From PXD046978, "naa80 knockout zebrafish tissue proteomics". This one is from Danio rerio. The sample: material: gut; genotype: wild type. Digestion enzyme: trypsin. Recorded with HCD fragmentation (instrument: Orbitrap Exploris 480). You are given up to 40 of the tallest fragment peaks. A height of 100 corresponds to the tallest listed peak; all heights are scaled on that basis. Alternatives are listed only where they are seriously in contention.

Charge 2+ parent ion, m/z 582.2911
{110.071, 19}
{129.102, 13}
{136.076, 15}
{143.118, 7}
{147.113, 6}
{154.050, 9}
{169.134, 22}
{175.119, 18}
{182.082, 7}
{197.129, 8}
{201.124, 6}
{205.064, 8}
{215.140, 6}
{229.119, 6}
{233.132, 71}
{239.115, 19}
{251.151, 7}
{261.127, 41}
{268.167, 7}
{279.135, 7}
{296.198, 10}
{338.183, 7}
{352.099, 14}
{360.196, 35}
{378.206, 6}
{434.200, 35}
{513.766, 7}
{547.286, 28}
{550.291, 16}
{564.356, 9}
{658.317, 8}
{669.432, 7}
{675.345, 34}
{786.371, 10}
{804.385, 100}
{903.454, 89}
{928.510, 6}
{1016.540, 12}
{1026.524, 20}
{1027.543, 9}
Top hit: M[Oxidation]LVEQIGSDR
Match confidence: 99%
Next best: nothing close
Modified residues: oxidation on M1
Formula: C47H82N14O18S
Calculated monoisotopic mass: 1162.5652 Da
Backbone bonds with an ion: 7 of 9
Observed mass: 1162.568 Da
Interpreted peaks:
ion	m/z
y7	804.385
y8	903.454
a2	233.132
b2	261.127
y4	434.200
b3	360.196
y6	675.345
y5	547.286
y1	175.119
precursor-CH4SO^2	550.291
y9	1016.540
y7-H2O	786.371
b3-CH4SO	296.198
b2-CH4SO	197.129
y6-NH3	658.317
int. VE	229.119
int. VE-CO	201.124